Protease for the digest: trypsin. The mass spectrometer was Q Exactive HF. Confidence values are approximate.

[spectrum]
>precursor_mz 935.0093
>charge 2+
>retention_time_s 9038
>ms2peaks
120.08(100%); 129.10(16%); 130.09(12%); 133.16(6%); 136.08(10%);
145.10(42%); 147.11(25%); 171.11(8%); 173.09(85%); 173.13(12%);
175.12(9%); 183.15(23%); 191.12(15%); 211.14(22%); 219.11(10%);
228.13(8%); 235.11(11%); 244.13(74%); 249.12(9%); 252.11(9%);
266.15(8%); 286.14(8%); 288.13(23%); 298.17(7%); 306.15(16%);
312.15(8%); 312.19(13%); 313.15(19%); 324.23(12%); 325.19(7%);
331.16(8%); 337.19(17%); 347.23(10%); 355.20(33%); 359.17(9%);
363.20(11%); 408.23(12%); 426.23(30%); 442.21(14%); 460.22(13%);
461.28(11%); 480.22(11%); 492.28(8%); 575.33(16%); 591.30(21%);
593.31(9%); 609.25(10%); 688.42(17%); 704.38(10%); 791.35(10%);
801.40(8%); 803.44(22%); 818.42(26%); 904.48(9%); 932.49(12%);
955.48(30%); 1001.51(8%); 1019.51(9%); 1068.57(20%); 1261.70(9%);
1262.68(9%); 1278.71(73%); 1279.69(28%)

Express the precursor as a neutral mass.
First m/z − 1.00728, then × 2: 1868.004 Da.

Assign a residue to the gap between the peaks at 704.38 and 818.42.
The two peaks differ by 114.04; this matches asparagine (N), residue mass 114.04.

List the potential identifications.
1) TAAFSLPLLHNLDESLK (prob. 95%)

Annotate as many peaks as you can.
147.11 = y1 | 347.23 = y3 | 591.30 = y5 | 704.38 = y6 | 818.42 = y7 | 955.48 = y8 | 1068.57 = y9 | 173.09 = b2 | 244.13 = b3 | 1278.71 = b12 | 129.10 = y1-H2O | 130.09 = y1-NH3 | 801.40 = y7-NH3 | 460.22 = b5-H2O | 1261.70 = b12-NH3 | 145.10 = a2 | 183.15 = int LP-CO | 191.12 = int AF-CO | 211.14 = int LP | 219.11 = int AF | 228.13 = int NL | 235.11 = int FS | 288.13 = int AFS-H2O | 306.15 = int AFS | 324.23 = int LPL | 461.28 = int PLLH | 480.22 = int HNLD | 575.33 = int PLLHN | 688.42 = int PLLHNL | 120.08 = F immonium